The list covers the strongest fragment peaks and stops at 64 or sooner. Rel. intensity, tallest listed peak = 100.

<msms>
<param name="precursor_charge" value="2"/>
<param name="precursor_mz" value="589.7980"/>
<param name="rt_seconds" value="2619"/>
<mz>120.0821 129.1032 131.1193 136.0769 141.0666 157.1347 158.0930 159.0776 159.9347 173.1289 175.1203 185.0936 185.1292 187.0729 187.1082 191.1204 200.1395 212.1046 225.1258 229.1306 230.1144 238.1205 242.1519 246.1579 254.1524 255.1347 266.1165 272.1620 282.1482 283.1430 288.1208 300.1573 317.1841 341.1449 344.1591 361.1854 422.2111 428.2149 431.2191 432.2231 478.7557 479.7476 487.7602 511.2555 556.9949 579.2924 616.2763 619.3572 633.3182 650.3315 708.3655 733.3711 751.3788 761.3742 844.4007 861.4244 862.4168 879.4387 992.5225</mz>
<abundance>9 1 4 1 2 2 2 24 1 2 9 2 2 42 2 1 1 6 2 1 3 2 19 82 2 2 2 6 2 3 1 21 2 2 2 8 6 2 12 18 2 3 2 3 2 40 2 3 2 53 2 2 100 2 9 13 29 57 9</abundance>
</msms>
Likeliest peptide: DALQTAFADAR, probability 99%
Molecular formula: C50H79N15O18 | Matched intensity: 90% | Protein: Perilipin-5 (PLIN5, Q00G26) | Taxon: Homo sapiens | Precursor neutral mass: 1177.581 Da
Labelled peaks:
imm. F 120.0821
int(AL-CO) 157.1347
y1-NH3 158.0930
a2 159.0776
y1 175.1203
int(AL) 185.1292
b2 187.0729
int(QT-H2O) 212.1046
y2-NH3 229.1306
int(QT) 230.1144
int(LQ) 242.1519
y2 246.1579
a3 272.1620
b3-H2O 282.1482
b3 300.1573
y3-NH3 344.1591
y3 361.1854
b4 428.2149
y8-H2O++ 431.2191
y4 432.2231
y9-H2O++ 487.7602
b5-H2O 511.2555
y5 579.2924
y6 650.3315
y7-H2O 733.3711
y7 751.3788
y8-H2O 861.4244
y8-NH3 862.4168
y8 879.4387
y9 992.5225

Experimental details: Sampled organism(s): Homo sapiens. Ion dissociation was performed by HCD.